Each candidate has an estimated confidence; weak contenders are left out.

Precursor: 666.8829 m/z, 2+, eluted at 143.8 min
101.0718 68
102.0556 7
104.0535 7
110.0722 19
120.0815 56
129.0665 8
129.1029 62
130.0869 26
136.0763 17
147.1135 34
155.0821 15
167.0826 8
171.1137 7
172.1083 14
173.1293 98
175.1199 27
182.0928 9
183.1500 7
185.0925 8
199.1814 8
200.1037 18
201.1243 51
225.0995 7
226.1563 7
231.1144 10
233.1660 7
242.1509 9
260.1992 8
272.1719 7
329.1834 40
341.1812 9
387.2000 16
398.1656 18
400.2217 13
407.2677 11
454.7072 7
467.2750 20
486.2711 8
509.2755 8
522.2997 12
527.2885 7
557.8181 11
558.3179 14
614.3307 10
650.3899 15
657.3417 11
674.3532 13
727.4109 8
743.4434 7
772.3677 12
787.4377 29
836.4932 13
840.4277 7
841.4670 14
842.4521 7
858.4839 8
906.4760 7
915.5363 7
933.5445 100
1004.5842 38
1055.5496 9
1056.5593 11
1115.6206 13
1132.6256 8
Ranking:
#1 SLQAPSVKDFLK (99%)
PTMs: none; Calculated mass: 1331.7449 Da; Error: +4.8 ppm; Share of listed intensity explained: 69%; Organism: Homo sapiens; Neutral mass: 1331.751 Da; Order not fixed by the main ion series: S1-L2, S6-V7
Peaks accounted for:
mz,ion
147.1135,y1+
260.1992,y2+
407.2677,y3+
522.2997,y4+
650.3899,y5+
836.4932,y7+
933.5445,y8+
467.2750,y8++
1004.5842,y9+
201.1243,b2+
329.1834,b3+
400.2217,b4+
129.1029,y1-H2O+
130.0869,y1-NH3+
915.5363,y8-H2O+
1115.6206,y10-NH3+
557.8181,y10-H2O++
558.3179,y10-NH3++
1055.5496,b10-H2O+
173.1293,a2+
167.0826,int PS-H2O
172.1083,int QA-CO
185.0925,int PS
200.1037,int QA
242.1509,int LQ
527.2885,int PSVKD
674.3532,int PSVKDF
101.0718,Imm-Q
120.0815,Imm-F
1056.5593,b10-H2O+ M+1

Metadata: Sample organism: Homo sapiens. Digested with trypsin. Method used for fragmentation: HCD.